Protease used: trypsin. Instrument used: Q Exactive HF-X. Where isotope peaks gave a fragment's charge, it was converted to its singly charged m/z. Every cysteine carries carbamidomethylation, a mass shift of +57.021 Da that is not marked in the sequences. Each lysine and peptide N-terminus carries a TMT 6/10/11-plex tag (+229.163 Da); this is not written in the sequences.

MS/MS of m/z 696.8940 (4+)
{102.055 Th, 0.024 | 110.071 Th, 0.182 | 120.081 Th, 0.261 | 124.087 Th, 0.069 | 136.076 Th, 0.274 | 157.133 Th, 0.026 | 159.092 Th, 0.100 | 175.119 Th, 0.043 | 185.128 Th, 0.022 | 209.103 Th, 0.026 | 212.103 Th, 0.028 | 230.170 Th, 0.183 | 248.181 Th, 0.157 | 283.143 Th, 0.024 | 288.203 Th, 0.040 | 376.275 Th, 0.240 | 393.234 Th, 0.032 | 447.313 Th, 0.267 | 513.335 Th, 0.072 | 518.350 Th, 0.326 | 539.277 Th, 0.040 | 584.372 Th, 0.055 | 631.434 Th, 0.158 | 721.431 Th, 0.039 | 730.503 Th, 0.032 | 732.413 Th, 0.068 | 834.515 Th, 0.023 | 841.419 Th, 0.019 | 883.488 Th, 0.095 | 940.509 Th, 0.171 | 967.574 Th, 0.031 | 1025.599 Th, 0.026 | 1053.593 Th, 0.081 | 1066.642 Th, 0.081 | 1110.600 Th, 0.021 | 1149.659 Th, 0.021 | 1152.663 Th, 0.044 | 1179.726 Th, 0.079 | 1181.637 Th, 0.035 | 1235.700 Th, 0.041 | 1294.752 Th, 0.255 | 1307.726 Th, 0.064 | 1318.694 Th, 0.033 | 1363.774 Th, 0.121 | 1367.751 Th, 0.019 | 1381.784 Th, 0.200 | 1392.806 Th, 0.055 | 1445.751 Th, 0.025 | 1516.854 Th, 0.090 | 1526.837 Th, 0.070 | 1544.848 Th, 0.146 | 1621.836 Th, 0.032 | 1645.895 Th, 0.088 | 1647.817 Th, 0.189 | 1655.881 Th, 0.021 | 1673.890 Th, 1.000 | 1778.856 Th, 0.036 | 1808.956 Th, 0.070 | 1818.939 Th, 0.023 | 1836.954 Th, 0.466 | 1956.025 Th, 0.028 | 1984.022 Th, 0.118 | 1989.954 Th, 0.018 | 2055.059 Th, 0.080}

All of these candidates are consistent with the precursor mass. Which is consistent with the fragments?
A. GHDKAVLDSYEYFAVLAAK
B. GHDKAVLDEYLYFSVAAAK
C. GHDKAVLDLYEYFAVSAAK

A (GHDKAVLDSYEYFAVLAAK). Ion types: b and y; matched: 16 for A, 8 for B and 8 for C.

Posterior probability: 99%
Fragment matches: 376.275 = y1, 447.313 = y2, 518.350 = y3, 631.434 = y4, 730.503 = y5, 539.277 = b3, 967.574 = b5, 1066.642 = b6, 1179.726 = b7, 1294.752 = b8, 1381.784 = b9, 1544.848 = b10, 1673.890 = b11, 1836.954 = b12, 1984.022 = b13, 2055.059 = b14, 1363.774 = b9-H2O, 1526.837 = b10-H2O, 1655.881 = b11-H2O, 1818.939 = b12-H2O, 1516.854 = a10, 1645.895 = a11, 1808.956 = a12, 1956.025 = a13, 157.133 = internal LA-CO, 185.128 = internal LA, 102.055 = immonium E, 110.071 = immonium H, 120.081 = immonium F, 136.076 = immonium Y, 230.170 = cleaved tag